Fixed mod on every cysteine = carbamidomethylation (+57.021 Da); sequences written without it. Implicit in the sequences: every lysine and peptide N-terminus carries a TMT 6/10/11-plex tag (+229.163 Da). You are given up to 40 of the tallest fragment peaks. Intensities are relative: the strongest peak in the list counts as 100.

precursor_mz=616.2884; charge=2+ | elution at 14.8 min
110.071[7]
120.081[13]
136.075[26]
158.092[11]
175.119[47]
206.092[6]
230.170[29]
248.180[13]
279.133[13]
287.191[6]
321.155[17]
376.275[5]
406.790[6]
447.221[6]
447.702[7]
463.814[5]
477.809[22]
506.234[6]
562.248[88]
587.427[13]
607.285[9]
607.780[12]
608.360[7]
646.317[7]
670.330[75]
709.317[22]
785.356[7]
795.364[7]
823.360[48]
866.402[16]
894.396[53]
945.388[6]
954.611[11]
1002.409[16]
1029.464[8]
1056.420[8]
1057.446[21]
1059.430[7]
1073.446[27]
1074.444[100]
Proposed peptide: GCDFNAYR
Match confidence: very high
Modified residues: only the fixed ones; Molecular formula: C50[13C]4H79N14[15N]O16S; Mass error: -2.6 ppm; Share of listed intensity explained: 62%; Bonds covered: 7 of 7; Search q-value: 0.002; From protein: Glucanase (CTHT_0031000, G0S477); Protein positions: 279-286; Species: Chaetomium thermophilum; Observed mass: 1230.562 Da; Stretches of unproven order: none
Fragment assignments: 120.081 = immonium F; 136.075 = immonium Y; 158.092 = y(1)-NH3; 175.119 = y(1); 230.170 = cleaved tag; 287.191 = b(1); 321.155 = y(2)-NH3; 447.221 = b(2); 506.234 = y(4)-NH3; 562.248 = b(3); 607.285 = p-H2O(2+); 607.780 = p-NH3(2+); 670.330 = y(5); 709.317 = b(4); 785.356 = y(6); 795.364 = a(5); 823.360 = b(5); 866.402 = a(6); 894.396 = b(6); 945.388 = y(7)

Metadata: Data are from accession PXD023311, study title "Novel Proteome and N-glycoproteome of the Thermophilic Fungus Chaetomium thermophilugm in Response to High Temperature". The sample originates from Thermochaetoides thermophila. Sample details: strain: CGMCC 3.17990; material: mycelium; medium: CCM medium; time: 3 days growth; temperature: 30, 50 and 55 °C mixed in one TMT set; fraction: 18. The digest was prepared with trypsin. Instrument: Q Exactive Plus, HCD.